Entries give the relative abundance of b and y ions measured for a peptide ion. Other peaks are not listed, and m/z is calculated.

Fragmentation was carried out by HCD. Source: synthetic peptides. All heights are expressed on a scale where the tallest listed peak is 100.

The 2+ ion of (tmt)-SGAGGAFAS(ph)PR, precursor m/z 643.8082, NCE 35
175.119 41 y_1
272.172 100 y_2
317.202 12 b_1
374.224 4 b_2
445.261 11 b_3
502.282 4 b_4
559.304 9 b_5
630.341 26 b_6
777.409 25 b_7
848.446 7 b_8

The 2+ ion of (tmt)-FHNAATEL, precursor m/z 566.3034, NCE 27
132.102 4 y_1
261.145 11 y_2
350.192 97 b_4++
362.192 19 y_3
377.239 5 b_1
385.711 92 b_5++
433.229 4 y_4
436.235 59 b_6++
500.756 100 b_7++
514.298 17 b_2
628.340 16 b_3
699.378 23 b_4
770.415 44 b_5
871.462 16 b_6
1000.505 5 b_7

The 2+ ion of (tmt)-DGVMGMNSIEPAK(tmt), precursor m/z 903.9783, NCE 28
345.197 100 b_1
376.276 18 y_1
402.219 3 b_2
447.313 2 y_2
501.287 10 b_3
544.366 79 y_3
632.328 13 b_4
673.408 19 y_4
689.349 5 b_5
786.492 4 y_5
820.389 7 b_6
873.524 7 y_6
934.432 7 b_7
987.567 6 y_7
1021.464 6 b_8
1118.608 3 y_8
1134.548 10 b_9
1175.629 8 y_9
1263.591 33 b_10
1306.670 7 y_10
1431.681 5 b_12
1462.760 41 y_12

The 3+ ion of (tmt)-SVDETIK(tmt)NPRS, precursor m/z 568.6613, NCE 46
317.202 38 b_1
359.204 30 y_3
416.271 21 b_2
473.247 10 y_4
522.822 5 y_7++
531.298 100 b_3
587.343 7 y_8++
616.369 10 b_7++
660.340 57 b_4
673.390 8 b_8++
694.391 4 y_10++
721.916 6 b_9++
761.388 45 b_5
830.505 6 y_5
874.472 13 b_6
1288.706 7 y_9

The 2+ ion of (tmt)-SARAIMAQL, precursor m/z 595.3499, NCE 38
132.102 13 y_1
260.160 17 y_2
308.192 10 b_4++
317.202 5 b_1
364.734 22 b_5++
430.255 37 b_6++
465.773 52 b_7++
529.803 100 b_8++
544.340 6 b_3
728.462 10 b_5
802.460 6 y_7
859.502 14 b_6
873.497 7 y_8
930.539 25 b_7
1058.598 8 b_8

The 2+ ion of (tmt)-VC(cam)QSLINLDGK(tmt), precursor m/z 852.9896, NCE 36
329.239 26 b_1
376.276 10 y_1
433.297 100 y_2
489.269 14 b_2
548.324 14 y_3
617.328 16 b_3
661.408 10 y_4
704.360 25 b_4
775.451 29 y_5
817.444 33 b_5
888.535 17 y_6
930.528 26 b_6
1001.619 9 y_7
1044.571 16 b_7
1088.651 12 y_8
1157.655 9 b_8
1216.710 4 y_9
1272.682 36 b_9
1329.703 3 b_10
1376.740 16 y_10